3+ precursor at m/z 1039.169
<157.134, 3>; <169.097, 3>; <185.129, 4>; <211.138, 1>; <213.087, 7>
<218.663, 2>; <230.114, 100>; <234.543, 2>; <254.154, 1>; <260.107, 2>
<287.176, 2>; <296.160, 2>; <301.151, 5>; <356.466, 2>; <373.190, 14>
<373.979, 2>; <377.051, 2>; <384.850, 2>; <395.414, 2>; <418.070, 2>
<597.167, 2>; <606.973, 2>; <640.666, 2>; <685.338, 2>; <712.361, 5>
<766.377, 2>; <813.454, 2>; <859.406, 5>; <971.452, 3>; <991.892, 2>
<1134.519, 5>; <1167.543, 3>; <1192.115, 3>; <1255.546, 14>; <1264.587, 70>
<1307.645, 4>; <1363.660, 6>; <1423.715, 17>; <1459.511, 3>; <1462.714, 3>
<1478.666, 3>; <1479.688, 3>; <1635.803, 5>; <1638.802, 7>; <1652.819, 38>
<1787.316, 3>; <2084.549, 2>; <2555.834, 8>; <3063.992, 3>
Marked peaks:
- 685.338: y7
- 1423.715: y14
- 712.361: y14^2
- 1635.803: b18
- 1167.543: b25^2
- 1264.587: b27^2 +PP
- 1462.714: y15-H2O
Best hit: GARGFDGEPGPQGIPGAAGDQGQRGPPGETGPK (confidence 60%)

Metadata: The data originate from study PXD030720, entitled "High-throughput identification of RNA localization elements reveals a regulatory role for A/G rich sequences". The biological material was derived from Mus musculus. Sample conditions: material: RNA pull-down eluate from differentiated neuronal cell lysate; extract: desthiobiotinylated RNA affinity purification. Protease used: trypsin. The data come from Q Exactive HF. Fragment peaks have been charge-reduced to 1+ wherever their charge could be determined.